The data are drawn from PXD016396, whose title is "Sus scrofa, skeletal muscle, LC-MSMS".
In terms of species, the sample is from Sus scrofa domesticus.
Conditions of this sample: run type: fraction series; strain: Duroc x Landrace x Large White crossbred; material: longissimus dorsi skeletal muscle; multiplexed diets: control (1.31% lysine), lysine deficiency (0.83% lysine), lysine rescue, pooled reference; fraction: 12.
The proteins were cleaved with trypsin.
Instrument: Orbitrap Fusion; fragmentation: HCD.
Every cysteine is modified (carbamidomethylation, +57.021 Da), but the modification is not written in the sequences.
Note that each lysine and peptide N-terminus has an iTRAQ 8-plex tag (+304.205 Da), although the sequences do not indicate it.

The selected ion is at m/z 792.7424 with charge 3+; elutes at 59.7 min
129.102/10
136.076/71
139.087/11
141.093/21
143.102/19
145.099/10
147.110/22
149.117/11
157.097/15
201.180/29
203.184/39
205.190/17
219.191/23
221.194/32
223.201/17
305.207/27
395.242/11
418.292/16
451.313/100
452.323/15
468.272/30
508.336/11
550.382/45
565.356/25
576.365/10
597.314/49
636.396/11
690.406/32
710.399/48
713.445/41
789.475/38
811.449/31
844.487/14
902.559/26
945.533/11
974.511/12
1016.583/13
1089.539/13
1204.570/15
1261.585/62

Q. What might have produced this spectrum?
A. {"YEITYDDGVATMYVK": "almost certain"}

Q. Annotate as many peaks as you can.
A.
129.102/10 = GV-CO internal
136.076/71 = immonium Y
139.087/11 = ?
141.093/21 = ?
143.102/19 = ?
145.099/10 = ?
147.110/22 = ?
149.117/11 = ?
157.097/15 = GV internal
201.180/29 = ?
203.184/39 = ?
205.190/17 = ?
219.191/23 = ?
221.194/32 = ?
223.201/17 = ?
305.207/27 = ?
395.242/11 = ?
418.292/16 = ?
451.313/100 = y1
452.323/15 = ?
468.272/30 = b1
508.336/11 = ?
550.382/45 = y2
565.356/25 = ?
576.365/10 = ?
597.314/49 = b2
636.396/11 = ?
690.406/32 = ?
710.399/48 = b3
713.445/41 = y3
789.475/38 = ?
811.449/31 = b4
844.487/14 = y4
902.559/26 = ?
945.533/11 = y5
974.511/12 = b5
1016.583/13 = y6
1089.539/13 = b6
1204.570/15 = b7
1261.585/62 = b8